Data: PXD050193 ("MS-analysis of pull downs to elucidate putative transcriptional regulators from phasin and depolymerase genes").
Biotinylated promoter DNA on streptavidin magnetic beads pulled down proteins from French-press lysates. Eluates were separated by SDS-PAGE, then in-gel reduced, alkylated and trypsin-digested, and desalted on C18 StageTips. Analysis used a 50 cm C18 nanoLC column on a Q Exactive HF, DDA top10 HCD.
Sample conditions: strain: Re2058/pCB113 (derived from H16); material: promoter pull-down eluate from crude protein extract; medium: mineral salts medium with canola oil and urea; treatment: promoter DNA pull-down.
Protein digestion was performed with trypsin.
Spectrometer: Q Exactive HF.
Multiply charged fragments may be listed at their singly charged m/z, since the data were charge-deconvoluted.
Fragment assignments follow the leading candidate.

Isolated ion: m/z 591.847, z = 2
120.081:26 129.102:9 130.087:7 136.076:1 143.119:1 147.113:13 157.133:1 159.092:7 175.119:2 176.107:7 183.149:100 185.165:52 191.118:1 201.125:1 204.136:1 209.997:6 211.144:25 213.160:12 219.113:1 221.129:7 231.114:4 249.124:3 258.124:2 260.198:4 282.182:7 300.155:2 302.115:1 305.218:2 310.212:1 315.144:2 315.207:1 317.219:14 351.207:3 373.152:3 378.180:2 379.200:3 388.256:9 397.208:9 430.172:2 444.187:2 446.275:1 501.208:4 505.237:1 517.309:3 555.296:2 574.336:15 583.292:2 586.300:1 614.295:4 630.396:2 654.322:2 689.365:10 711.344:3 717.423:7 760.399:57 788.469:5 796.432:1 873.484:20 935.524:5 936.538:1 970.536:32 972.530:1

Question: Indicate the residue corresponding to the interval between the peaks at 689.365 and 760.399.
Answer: The observed gap, 71.034, agrees with the residue mass of alanine (A), 71.037.

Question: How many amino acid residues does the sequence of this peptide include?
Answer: The peptide is 11 residues long.

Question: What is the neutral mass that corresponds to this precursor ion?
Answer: Taking the proton mass 1.00728 off the m/z and then multiplying by 2 gives 1181.679 Da.

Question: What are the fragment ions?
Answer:
147.11 → y1
260.20 → y2
317.22 → y3
388.26 → y4
574.34 → y5
689.37 → y6
760.40 → y7
873.48 → y8
970.54 → y9
213.16 → b2
310.21 → b3
129.10 → y1-H2O
130.09 → y1-NH3
185.17 → a2
183.15 → LP-CO internal
211.14 → LP internal
258.12 → WA internal
282.18 → PIA internal
300.16 → IAD internal
302.12 → DW internal
315.14 → WAG internal
373.15 → ADW internal
397.21 → PIAD internal
430.17 → DWAG internal
444.19 → ADWA internal
583.29 → PIADW internal
654.32 → PIADWA internal
159.09 → Imm-W

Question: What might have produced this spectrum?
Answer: VLPIADWAGLK 0.99